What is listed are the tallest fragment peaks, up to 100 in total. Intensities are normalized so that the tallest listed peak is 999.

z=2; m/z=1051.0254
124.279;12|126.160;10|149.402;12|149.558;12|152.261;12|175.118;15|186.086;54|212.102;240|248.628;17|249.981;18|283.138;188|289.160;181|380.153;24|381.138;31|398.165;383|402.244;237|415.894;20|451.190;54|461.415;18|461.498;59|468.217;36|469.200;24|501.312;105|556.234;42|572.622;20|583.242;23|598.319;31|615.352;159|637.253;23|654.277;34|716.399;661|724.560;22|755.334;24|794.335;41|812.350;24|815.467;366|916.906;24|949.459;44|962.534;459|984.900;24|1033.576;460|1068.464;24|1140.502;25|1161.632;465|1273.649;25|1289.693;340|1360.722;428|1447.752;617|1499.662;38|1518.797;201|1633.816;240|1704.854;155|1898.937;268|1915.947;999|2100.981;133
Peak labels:
175.118 → y1 +R
289.160 → y2 +N
402.244 → y3 +I
501.312 → y4 +V
615.352 → y5 +N
716.399 → y6 +T
815.467 → y7 +V
962.534 → y8 +F
1033.576 → y9 +A
1161.632 → y10 +Q
1289.693 → y11 +Q
1360.722 → y12 +A
1447.752 → y13 +S
1518.797 → y14 +A
1633.816 → y15 +D
1704.854 → y16 +A
1915.947 → y18 +PN
186.086 → b2 +AN
283.138 → b3 +P
468.217 → b5 +NA
583.242 → b6 +D
654.277 → b7 +A
812.350 → b9 +SA
1068.464 → b11 +QQ
1898.937 → y18-NH3
380.153 → b4-NH3
451.190 → b5-NH3
637.253 → b7-NH3
794.335 → b9-H2O
212.102 → internal NP
398.165 → internal PNAD
469.200 → internal PNADA
556.234 → internal PNADAS
Shortlist:
- ANPNADASAQQAFVTNVINR | 99%
Modifications: none
Elemental formula: C88H141N29O31
Monoisotopic mass: 2100.0348 Da
Precursor error: +0.7 ppm
Explained intensity: 92%
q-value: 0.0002

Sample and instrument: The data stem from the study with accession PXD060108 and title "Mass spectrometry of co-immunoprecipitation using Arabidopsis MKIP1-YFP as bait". The sample derives from Arabidopsis thaliana. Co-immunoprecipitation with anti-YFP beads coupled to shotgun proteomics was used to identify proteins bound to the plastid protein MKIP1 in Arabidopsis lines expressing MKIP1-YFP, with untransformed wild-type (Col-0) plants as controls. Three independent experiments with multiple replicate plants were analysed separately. Soluble leaf proteins immunoprecipitated with anti-YFP µMACS beads; TCA precipitation, microwave trypsin digestion, optional Phoenix cleanup; nanoAcquity C18 90-min gradient, Q Exactive DDA top12 HCD; MaxQuant. Sample conditions: strain: Col-0; extract: anti-YFP co-immunoprecipitate. Proteolysis: trypsin. The data come from Q Exactive. The software merged each recognised isotope cluster into one peak at charge 1.